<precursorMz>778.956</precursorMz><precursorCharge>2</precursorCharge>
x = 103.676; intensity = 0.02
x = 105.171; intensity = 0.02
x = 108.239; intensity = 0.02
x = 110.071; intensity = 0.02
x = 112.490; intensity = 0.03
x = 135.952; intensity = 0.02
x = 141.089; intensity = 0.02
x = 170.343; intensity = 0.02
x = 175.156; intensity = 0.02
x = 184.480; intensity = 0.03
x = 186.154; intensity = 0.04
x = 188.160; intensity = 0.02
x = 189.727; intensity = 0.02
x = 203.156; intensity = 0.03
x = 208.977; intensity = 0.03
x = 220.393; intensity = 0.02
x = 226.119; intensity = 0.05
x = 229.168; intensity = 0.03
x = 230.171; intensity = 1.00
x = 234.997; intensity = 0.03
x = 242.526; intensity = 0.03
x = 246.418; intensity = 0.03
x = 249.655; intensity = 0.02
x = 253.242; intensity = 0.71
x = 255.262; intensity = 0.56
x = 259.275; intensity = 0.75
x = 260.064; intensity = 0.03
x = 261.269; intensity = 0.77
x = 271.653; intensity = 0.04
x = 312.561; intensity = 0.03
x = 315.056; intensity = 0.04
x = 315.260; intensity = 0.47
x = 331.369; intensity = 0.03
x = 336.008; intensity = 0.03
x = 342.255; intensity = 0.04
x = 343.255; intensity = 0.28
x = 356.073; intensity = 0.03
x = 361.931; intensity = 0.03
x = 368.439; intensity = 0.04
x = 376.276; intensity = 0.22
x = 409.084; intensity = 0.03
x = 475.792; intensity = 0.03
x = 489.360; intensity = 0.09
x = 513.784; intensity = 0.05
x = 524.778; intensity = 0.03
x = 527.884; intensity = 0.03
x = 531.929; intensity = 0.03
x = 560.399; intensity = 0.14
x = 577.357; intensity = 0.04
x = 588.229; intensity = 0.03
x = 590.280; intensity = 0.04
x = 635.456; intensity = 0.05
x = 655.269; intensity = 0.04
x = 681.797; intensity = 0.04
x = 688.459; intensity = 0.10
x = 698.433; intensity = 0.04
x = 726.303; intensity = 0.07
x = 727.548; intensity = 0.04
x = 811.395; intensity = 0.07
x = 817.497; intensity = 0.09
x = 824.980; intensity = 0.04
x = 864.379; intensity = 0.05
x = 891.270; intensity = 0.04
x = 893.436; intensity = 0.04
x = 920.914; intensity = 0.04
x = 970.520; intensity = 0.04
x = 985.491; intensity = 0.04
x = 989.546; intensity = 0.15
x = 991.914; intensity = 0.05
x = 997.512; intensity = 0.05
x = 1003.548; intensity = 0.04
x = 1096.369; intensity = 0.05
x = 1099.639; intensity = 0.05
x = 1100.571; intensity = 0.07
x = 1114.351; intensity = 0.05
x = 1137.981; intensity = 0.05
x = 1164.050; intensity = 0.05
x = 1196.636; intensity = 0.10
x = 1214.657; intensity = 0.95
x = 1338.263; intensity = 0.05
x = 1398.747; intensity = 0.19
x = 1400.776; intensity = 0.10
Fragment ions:
mz,ion
376.276,y1 +K(+229.16)
489.360,y2 +L
560.399,y3 +A
688.459,y4 +Q
817.497,y5 +E
989.546,y7 +GD
1214.657,y9 +PQ
343.255,b1 +(+229.16)-I
997.512,b7
1100.571,y8-NH3
1196.636,y9-H2O
315.260,a1
655.269,PQGDEQ internal
230.171,tag ion
Sequences that fit:
- (+229.16)-IPQGDEQALK(+229.16) (prob. 99%)
Formula: C63[13C]8H119N15[15N]2O21
Theoretical neutral mass: 1555.8976 Da
Bonds covered: 7 of 9
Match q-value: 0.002
Residues whose order the peaks leave open: P2-Q3, G4-D5

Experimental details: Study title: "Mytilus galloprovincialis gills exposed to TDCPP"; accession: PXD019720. Species sampled: Mytilus galloprovincialis. The proteins were cleaved with trypsin. Instrument = LTQ Orbitrap Elite.